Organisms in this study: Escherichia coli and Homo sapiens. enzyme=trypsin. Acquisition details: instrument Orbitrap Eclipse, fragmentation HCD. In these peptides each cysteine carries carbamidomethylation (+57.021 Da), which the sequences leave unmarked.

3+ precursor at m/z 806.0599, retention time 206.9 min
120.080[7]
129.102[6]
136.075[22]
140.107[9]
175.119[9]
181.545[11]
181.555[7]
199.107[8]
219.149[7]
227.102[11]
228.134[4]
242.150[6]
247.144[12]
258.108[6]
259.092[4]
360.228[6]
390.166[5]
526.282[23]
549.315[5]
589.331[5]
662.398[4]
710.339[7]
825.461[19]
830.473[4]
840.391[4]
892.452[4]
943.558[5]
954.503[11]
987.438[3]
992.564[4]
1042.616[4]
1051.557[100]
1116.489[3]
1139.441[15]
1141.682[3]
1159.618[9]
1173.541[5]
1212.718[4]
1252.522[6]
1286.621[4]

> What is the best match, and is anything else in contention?
VFIMDN[Deamidated]CEELIPEYLNFIR
Conf.: probable, 90%

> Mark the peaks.
immonium F = 120.080, immonium Y = 136.075, y1 = 175.119, PE-CO internal = 199.107, a2 = 219.149, PE internal = 227.102, LN internal = 228.134, b2 = 247.144, EE internal = 259.092, b3 = 360.228, PEY internal = 390.166, y8²⁺ = 526.282, y4 = 549.315, y5 = 662.398, y6 = 825.461, y7 = 954.503, y8 = 1051.557, b9 = 1139.441, b10 = 1252.522

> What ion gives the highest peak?
Ion: y8. m/z: 1051.557. Corresponds to the last 8 residues (PEYLNFIR), charge 1+.

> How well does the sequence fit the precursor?
Using the theoretical m/z of 806.0570, one obtains an error of +3.6 ppm.